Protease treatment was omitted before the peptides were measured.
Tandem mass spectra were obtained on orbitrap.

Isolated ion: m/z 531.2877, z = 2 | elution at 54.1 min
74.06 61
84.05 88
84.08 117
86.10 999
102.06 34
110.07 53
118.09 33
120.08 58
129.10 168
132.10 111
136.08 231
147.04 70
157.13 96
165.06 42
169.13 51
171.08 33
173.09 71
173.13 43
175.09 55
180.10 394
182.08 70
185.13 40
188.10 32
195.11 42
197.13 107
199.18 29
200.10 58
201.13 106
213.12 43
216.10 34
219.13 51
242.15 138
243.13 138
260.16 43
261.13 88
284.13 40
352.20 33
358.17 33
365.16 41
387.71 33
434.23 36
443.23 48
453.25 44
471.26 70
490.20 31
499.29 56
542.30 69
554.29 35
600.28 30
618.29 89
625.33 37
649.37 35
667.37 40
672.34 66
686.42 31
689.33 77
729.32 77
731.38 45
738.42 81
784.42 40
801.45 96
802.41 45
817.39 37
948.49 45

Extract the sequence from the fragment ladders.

Precursor (2+) at m/z 531.2877: neutral mass 1060.561 Da.

The y-ion series, read from the C-terminus, with a start of 19.018 (water plus a proton):
y1 132.10: +113.08 = L/I
y2 260.16: +128.06 = Q
y? 686.42: +426.26 = a gap (residues unknown)
y? 801.45: +115.03 = D
y? 948.49: +147.04 = M(+15.99)
Going from the last y ion to the whole peptide (MH+): 113.08 = L/I

Here is the b series, read from the N-terminus and starting from a proton (1.007):
b2 261.13: +260.12 = possibly L/I + M(+15.99), or P + Y
b4 490.20: +229.07 = possibly D + N
b5 618.29: +128.09 = K
b6 731.38: +113.09 = L/I
b7 802.41: +71.03 = A
How far from the last b ion to MH+ minus water? 241.15 = possibly L/I + Q

From b 490.20, y 686.42 and the neutral mass: 114.04 = N

matched_peptide = IM[Oxidation]DNKLAQI; calculated_mass = 1060.559 Da. The ladders do not distinguish L from I.

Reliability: 0.99
Marked peaks:
84.05,imm Q-NH3
84.08,imm K-NH3
86.10,imm L/I
132.10,y1
197.13,b2-CH4SO
242.15,y2-H2O
243.13,y2-NH3
260.16,y2
261.13,b2
358.17,DNK internal
471.26,DNKL internal
490.20,b4
499.29,parent-CH4SO++
554.29,b5-CH4SO
600.28,b5-H2O
618.29,b5
686.42,y6
731.38,b6
738.42,b7-CH4SO
784.42,y7-NH3
801.45,y7
802.41,b7
948.49,y8